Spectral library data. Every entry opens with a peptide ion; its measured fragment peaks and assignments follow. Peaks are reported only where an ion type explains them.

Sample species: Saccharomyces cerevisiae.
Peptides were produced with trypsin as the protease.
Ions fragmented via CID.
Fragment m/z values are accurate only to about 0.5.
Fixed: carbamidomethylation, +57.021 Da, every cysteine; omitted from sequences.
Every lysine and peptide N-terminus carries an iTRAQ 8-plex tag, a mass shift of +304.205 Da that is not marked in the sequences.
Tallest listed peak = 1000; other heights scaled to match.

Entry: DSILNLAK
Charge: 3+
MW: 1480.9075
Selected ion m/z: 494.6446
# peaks
(318.19 46) (y3 2+)
(367.23 52) (b4 2+)
(375.20 80) (y4 2+)
(424.24 195) (b5 2+)
(431.63 109) (y5 2+)
(451.23 517) (y1)
(452.34 45) (y1 iso1)
(480.80 1000) (b6 2+)
(488.21 28) (y6 2+)
(516.32 770) (b7 2+)
(522.26 466) (y2)
(523.29 72) (y2 iso1)
(620.20 41) (b3)
(635.36 26) (y3)
(733.54 67) (b4)
(847.59 137) (b5)
(862.35 24) (y5)
Certainty: 99%

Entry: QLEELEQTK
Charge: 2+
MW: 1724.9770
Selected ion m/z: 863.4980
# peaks
(451.14 296) (y1)
(546.30 169) (b2)
(552.33 786) (y2)
(663.38 462) (y3-NH3)
(675.29 697) (b3)
(680.40 496) (y3)
(804.36 548) (b4)
(809.40 720) (y4)
(917.41 731) (b5)
(1046.55 573) (b6)
(1051.55 251) (y6)
(1174.65 1000) (b7)
(1180.72 283) (y7)
(1293.67 998) (y8)
Certainty: 99%

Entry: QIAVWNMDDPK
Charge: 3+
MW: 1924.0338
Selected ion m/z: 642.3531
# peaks
(274.59 198) (y2 2+)
(451.18 281) (y1)
(512.16 72) (y6 2+)
(548.25 1000) (y2)
(549.37 228) (y2 iso1)
(574.33 345) (b7 2+)
(689.15 136) (b9 2+)
(716.40 205) (b4)
(761.29 57) (y4-NH3)
(778.35 134) (y4)
(902.58 99) (b5)
(1016.49 48) (b6)
(1377.66 88) (b9)
Certainty: 99%

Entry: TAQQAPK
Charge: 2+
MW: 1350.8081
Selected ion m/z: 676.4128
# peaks
(406.15 145) (b1)
(451.18 125) (y1)
(477.22 102) (b2)
(548.20 1000) (y2)
(549.32 68) (y2 iso1)
(605.41 235) (b3)
(619.28 229) (y3)
(620.25 16) (y3 iso1)
(667.36 230) (p-H2O 2+)
(729.29 48) (y4-H2O)
(730.28 58) (y4-NH3)
(733.42 352) (b4)
(747.43 128) (y4)
(804.43 815) (b5)
(857.32 25) (y5-H2O)
(858.34 45) (y5-NH3)
(875.35 79) (y5)
(946.45 110) (y6)
Certainty: 99%